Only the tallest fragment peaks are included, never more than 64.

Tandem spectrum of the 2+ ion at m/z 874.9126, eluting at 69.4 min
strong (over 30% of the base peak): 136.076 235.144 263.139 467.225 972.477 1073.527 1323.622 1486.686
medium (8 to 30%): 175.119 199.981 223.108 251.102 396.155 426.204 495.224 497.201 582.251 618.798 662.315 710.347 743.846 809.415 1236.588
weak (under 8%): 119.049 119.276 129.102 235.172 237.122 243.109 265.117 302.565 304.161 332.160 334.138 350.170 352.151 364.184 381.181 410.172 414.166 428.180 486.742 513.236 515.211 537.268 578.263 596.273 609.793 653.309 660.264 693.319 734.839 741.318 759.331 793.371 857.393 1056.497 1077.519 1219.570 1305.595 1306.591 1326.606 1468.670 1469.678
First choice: YVYSYTYVKDYER [almost certain]
Calculated monoisotopic mass: 1747.8094 Da
Precursor mass error: +0.7 ppm
Explained intensity: 91%
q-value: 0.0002
Order taken from the database: Y1-V2
Interpreted peaks: {"136.076": "Imm-Y", "235.144": "a(2)+", "263.139": "b(2)+", "1073.527": "y(8)+", "1486.686": "y(11)+", "467.225": "y(3)+", "1323.622": "y(10)+", "972.477": "y(7)+", "1236.588": "y(9)+", "710.347": "y(5)+", "809.415": "y(6)+", "743.846": "y(11)++", "175.119": "y(1)+", "582.251": "y(4)+", "662.315": "y(10)++", "396.155": "YSY-H2O internal", "251.102": "YS internal", "426.204": "b(3)+", "618.798": "y(9)++", "495.224": "b(4)-H2O+", "223.108": "YS-CO internal", "537.268": "y(8)++", "513.236": "b(4)+", "734.839": "y(11)-H2O++", "265.117": "YT internal", "414.166": "YSY internal", "515.211": "YSYT internal", "1469.678": "y(11)-H2O+ isotope", "1468.670": "y(11)-H2O+", "653.309": "y(10)-H2O++", "1306.591": "y(10)-NH3+", "759.331": "b(6)-H2O+", "334.138": "SYT-H2O internal", "332.160": "VYS-H2O internal", "237.122": "YT-CO internal", "350.170": "VYS internal", "410.172": "YTY-H2O internal", "1056.497": "y(8)-NH3+", "486.742": "y(7)++", "352.151": "SYT internal", "304.161": "y(2)+", "1219.570": "y(9)-NH3+", "428.180": "YTY internal", "693.319": "y(5)-NH3+", "364.184": "TYV internal", "609.793": "y(9)-H2O++"}

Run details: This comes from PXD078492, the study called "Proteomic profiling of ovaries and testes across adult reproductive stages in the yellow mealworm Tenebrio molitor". This sample is of Tenebrio molitor origin. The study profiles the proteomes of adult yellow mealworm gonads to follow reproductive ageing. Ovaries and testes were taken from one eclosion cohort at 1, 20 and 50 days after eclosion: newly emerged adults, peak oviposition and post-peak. Proteins were digested with trypsin. Instrument: Q Exactive HF; fragmentation: HCD.